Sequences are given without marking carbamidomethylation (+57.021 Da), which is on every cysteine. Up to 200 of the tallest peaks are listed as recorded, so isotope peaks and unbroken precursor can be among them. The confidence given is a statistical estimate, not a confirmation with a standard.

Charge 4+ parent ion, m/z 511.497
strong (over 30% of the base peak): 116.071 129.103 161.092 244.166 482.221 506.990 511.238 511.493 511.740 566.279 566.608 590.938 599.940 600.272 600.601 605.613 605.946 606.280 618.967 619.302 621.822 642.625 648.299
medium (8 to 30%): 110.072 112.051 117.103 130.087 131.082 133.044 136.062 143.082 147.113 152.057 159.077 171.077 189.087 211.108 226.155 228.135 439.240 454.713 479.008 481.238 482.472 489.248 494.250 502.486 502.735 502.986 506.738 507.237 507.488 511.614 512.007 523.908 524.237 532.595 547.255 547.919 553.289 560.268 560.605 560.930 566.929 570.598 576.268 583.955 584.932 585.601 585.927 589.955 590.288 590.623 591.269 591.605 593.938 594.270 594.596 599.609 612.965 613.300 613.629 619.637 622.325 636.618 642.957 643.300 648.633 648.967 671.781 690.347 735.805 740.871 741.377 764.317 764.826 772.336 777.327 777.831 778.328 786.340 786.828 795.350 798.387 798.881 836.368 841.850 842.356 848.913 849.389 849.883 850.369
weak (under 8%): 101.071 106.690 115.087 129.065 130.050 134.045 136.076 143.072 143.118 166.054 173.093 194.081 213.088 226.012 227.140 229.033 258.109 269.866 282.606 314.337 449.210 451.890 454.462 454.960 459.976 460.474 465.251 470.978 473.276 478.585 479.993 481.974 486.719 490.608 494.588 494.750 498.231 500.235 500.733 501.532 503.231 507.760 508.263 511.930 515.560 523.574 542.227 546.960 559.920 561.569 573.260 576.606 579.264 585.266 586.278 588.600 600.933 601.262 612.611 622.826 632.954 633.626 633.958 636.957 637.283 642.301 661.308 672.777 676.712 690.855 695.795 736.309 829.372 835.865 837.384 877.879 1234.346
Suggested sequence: STSATDTHHVEMARERSK (prob. 0.99)
Calculated mass: 2041.9599 Da
Share of listed intensity explained: 30%
Cleavages seen: 10 of 17
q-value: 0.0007
From protein: Branched-chain alpha-ketoacid dehydrogenase kinase (BCKDK, O14874)
Residues: 31-48
Organism: Homo sapiens
Order not shown by the fragments: S1-T2, V10-E11, M12-S17
Marked peaks:
147.113 → y1
439.240 → y7²⁺
553.289 → y9²⁺
621.822 → y10²⁺
690.347 → y11²⁺
740.871 → y12²⁺
494.250 → y12³⁺
798.387 → y13²⁺
532.595 → y13³⁺
848.913 → y14²⁺
566.279 → y14³⁺
589.955 → y15³⁺
618.967 → y16³⁺
189.087 → b2
632.954 → b17³⁺
129.103 → y1-H2O
130.087 → y1-NH3
613.300 → y10-NH3²⁺
171.077 → b2-H2O
258.109 → b3-H2O
161.092 → a2
506.990 → parent-H2O⁴⁺
507.237 → parent-NH3⁴⁺
511.493 → parent⁴⁺
110.072 → imm(H)
494.588 → y12³⁺+i
507.488 → parent-NH3⁴⁺+i
511.740 → parent⁴⁺+i
590.288 → y15³⁺+i
590.623 → y15³⁺+2i
619.302 → y16³⁺+i
619.637 → y16³⁺+2i
622.325 → y10²⁺+i
622.826 → y10²⁺+2i
690.855 → y11²⁺+i
741.377 → y12²⁺+i

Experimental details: Taxonomy: Homo sapiens. Recorded for this sample: material: brain; extract: sarkosyl-insoluble fraction; clinical group: Parkinson's disease; method: label-free LC-MS/MS, Q Exactive Plus. Enzyme: trypsin. The spectra were recorded with HCD fragmentation.